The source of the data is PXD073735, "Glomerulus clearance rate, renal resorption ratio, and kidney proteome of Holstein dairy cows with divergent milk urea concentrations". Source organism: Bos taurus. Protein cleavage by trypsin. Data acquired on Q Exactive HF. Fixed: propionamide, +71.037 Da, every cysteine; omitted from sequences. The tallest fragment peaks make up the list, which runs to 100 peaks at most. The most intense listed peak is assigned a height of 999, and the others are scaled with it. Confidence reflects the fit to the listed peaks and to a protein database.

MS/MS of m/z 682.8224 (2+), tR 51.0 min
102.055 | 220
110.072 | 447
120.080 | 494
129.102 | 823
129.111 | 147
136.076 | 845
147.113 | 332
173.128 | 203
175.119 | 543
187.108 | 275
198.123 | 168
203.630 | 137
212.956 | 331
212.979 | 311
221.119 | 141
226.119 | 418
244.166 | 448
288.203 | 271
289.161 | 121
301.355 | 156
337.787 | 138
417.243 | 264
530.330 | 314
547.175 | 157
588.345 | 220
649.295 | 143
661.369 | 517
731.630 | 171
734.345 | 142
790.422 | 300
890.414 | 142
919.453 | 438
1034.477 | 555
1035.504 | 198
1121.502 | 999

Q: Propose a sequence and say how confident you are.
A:
* GSVSDEEMLELR	99%

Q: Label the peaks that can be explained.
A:
- 175.119: y1
- 288.203: y2
- 417.243: y3
- 530.330: y4
- 661.369: y5
- 790.422: y6
- 919.453: y7
- 1034.477: y8
- 1121.502: y9
- 226.119: b3-H2O
- 187.108: int SV
- 102.055: Imm-E

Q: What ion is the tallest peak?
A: m/z 1121.502 represents y9, namely the last 9 residues (SDEEMLELR), charge 1+.